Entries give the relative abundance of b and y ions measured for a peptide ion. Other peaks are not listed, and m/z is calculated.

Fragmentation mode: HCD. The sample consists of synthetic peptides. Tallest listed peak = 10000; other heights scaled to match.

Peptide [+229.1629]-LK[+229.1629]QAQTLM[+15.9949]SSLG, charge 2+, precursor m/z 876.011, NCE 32
189.123[700] = y2
276.155[300] = y3
343.254[1000] = b1
363.187[200] = y4
510.223[300] = y5
564.861[5601] = b6^2+
621.403[10000] = b7^2+
623.307[200] = y6
694.920[9702] = b8^2+
700.512[600] = b2
738.436[6299] = b9^2+
781.952[8301] = b10^2+
828.571[900] = b3
838.495[2500] = b11^2+
899.608[700] = b4
1027.666[1300] = b5
1128.714[1000] = b6
1241.798[1200] = b7
1408.767[200] = y11

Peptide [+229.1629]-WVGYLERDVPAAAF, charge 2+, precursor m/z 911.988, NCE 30
166.086[1200] = y1
237.123[900] = y2
308.160[400] = y3
416.250[8701] = b1
476.250[5000] = y5
515.318[5698] = b2
567.319[1000] = b7^2+
572.339[1300] = b3
575.319[1700] = y6
624.832[10000] = b8^2+
674.367[3701] = b9^2+
722.893[1300] = b10^2+
735.403[1899] = b4
758.411[4600] = b11^2+
793.930[8599] = b12^2+
829.449[8799] = b13^2+
846.447[2800] = y8
848.487[2100] = b5
975.489[600] = y9
977.529[1600] = b6
1088.573[700] = y10
1248.657[1600] = b8
1251.637[600] = y11
1308.658[3501] = y12
1347.726[1300] = b9
1407.727[1899] = y13

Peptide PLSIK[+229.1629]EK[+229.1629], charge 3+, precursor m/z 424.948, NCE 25
211.144[1100] = b2
298.176[400] = b3
376.276[400] = y1
384.763[300] = b5^2+
431.792[1600] = y3^2+
488.334[1100] = y4^2+
505.318[500] = y2
531.850[10000] = y5^2+
588.392[3301] = y6^2+